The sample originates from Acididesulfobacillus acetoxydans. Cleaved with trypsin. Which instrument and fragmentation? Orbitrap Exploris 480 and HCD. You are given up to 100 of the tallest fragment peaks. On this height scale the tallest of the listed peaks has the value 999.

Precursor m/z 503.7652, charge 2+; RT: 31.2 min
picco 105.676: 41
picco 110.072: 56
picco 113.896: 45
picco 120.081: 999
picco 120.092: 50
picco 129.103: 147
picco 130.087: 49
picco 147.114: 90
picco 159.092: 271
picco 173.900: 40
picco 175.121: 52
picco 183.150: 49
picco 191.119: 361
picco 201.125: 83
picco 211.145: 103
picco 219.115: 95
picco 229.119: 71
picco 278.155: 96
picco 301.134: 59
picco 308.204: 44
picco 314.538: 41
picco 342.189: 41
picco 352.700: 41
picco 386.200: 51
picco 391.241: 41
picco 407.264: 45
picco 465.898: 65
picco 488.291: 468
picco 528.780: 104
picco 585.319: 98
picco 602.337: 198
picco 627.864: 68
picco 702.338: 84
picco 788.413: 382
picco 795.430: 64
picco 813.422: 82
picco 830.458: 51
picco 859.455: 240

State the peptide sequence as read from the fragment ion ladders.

A neutral mass of 1005.516 Da follows from the precursor at m/z 503.7652 with charge 2+.

y ions, from the C-terminus, starting at water plus a proton (19.018):
y1 147.114: +128.096 = K
y2 278.155: +131.041 = M
y3 391.241: +113.086 = L/I
y4 488.291: +97.050 = P
y5 602.337: +114.046 = N
y6 788.413: +186.076 = W
y7 859.455: +71.042 = A
The last y ion falls 147.07 short of MH+, which corresponds to F

The peptide assignment is FAWNPLMK, for which the calculated mass is 1005.511 Da. The steps do not tell L from I, so the letters chosen there are not shown by the ladders.

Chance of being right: 0.99
Matched peaks:
120.081: imm. F
488.291: y4
788.413: y6
191.119: a2
159.092: imm. W
859.455: y7
602.337: y5
129.103: y1-18
211.145: int. PL
585.319: y5-17
278.155: y2
219.115: b2
147.114: y1
301.134: int. WN
386.200: y6-17^2
130.087: y1-17
183.150: int. PL-28
342.189: int. PLM
391.241: y3